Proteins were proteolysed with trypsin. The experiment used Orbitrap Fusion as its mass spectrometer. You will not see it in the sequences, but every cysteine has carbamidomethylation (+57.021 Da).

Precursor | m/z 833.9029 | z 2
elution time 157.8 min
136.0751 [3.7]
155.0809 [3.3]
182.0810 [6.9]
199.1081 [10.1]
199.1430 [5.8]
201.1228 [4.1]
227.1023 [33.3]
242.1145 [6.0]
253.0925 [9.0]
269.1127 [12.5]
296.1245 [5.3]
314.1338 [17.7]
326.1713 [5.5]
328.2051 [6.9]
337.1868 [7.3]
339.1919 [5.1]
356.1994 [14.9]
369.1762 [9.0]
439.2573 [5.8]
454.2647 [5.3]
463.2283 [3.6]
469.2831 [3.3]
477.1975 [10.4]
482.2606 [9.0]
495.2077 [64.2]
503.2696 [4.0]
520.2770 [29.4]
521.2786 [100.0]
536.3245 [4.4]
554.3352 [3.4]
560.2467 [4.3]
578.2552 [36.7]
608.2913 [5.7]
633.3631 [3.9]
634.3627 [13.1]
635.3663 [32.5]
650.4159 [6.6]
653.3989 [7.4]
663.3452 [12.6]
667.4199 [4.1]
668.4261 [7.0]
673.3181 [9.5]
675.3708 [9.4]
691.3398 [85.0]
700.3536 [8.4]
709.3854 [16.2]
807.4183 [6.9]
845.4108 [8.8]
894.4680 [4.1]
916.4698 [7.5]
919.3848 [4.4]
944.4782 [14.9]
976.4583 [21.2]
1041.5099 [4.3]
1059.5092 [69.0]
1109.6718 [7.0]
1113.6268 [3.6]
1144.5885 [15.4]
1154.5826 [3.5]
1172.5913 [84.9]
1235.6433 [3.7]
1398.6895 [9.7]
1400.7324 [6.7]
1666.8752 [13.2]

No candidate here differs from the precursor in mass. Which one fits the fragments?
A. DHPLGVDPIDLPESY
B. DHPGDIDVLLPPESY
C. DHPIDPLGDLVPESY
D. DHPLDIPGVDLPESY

DHPLDIPGVDLPESY, labeled D. Matching the b and y ions to the spectrum gives 10 for A, 6 for B, 9 for C and 14 for D.

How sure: confident, 99%
Ion assignments: [(182.08, "y1+"), (269.11, "y2+"), (495.21, "y4+"), (608.29, "y5+"), (976.46, "y9+"), (253.09, "b2+"), (463.23, "b4+"), (578.26, "b5+"), (691.34, "b6+"), (845.41, "b8+"), (944.48, "b9+"), (1059.51, "b10+"), (1172.59, "b11+"), (1398.69, "b13+"), (477.20, "y4-H2O+"), (560.25, "b5-H2O+"), (1154.58, "b11-H2O+"), (663.35, "a6+"), (155.08, "int(PG)"), (199.11, "int(PE-CO)"), (227.10, "int(PE)"), (296.12, "int(PES-H2O)"), (314.13, "int(PES)"), (326.17, "int(PLD)"), (369.18, "int(PGVD)"), (439.26, "int(PLDI)"), (482.26, "int(PGVDL)"), (136.08, "imm. Y")]